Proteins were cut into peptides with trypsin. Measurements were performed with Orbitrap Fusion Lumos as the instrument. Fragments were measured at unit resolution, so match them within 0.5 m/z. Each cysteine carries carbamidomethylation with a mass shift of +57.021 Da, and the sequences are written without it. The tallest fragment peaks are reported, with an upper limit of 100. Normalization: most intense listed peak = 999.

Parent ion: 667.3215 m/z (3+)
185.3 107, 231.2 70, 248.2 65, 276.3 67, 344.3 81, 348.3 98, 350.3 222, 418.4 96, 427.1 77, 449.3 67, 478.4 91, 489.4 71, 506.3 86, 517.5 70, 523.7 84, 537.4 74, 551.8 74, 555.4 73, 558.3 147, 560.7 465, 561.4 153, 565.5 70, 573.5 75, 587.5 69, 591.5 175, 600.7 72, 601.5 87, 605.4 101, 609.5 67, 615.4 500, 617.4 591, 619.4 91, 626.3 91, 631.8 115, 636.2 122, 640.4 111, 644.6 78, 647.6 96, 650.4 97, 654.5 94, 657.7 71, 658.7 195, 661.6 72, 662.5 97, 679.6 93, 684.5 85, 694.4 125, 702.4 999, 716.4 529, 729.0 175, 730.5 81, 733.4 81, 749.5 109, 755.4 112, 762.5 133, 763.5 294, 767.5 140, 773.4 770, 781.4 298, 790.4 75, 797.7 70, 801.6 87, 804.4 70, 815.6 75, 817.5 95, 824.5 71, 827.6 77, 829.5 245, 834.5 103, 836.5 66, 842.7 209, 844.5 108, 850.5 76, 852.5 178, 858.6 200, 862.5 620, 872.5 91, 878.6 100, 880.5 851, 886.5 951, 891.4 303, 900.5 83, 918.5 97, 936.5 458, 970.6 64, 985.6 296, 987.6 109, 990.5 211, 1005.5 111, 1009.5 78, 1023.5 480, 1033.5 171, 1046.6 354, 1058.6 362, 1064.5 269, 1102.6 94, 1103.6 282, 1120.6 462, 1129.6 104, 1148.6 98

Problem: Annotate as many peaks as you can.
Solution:
m/z 478.4: b5
m/z 489.4: b10++
m/z 537.4: a6
m/z 551.8: y10-H2O++
m/z 558.3: y4
m/z 560.7: y10++
m/z 565.5: b6
m/z 605.4: b12-H2O++
m/z 615.4: y5
m/z 684.5: b14-H2O++ or y6-H2O
m/z 694.4: b7
m/z 702.4: y6
m/z 773.4: y7
m/z 781.4: b8
m/z 862.5: b9-H2O
m/z 880.5: b9
m/z 918.5: y8-H2O
m/z 936.5: y8
m/z 1023.5: y9
m/z 1046.6: b11-H2O
m/z 1064.5: b11
m/z 1120.6: y10

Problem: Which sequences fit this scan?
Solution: LLGGHSESVPSYASGGYYR
Confidence: 99%

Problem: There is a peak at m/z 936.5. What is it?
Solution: At m/z 936.5: y8, corresponding to the last 8 residues (YASGGYYR), charge 1+.